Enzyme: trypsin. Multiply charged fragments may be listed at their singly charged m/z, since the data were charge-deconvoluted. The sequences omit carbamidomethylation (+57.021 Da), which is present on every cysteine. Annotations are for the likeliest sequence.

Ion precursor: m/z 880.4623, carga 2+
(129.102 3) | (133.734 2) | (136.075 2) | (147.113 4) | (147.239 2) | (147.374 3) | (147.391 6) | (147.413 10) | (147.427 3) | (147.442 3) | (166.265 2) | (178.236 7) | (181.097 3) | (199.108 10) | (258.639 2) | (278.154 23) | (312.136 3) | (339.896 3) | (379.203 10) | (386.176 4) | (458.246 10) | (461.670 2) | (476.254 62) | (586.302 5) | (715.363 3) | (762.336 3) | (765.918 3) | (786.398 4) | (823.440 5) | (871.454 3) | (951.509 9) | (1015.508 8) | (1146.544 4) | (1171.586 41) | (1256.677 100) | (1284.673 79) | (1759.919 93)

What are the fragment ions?
129.102,y1-H2O
136.075,Y immonium
147.113,y1
181.097,internal-PT-H2O
199.108,internal-PT
278.154,y2
379.203,y3
386.176,b3
458.246,y4-H2O
476.254,y4
586.302,b11^2+
765.918,y14^2+
823.440,b8
871.454,precursor-H2O^2+
951.509,b9
1171.586,b11
1256.677,a12
1284.673,b12
1759.919,precursor

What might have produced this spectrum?
NDRPGGLLQYGIPTMK
Confidence: almost certain, 99%

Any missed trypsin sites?
No missed cleavages.

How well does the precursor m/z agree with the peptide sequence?
Calc. m/z 880.4616, error +0.8 ppm.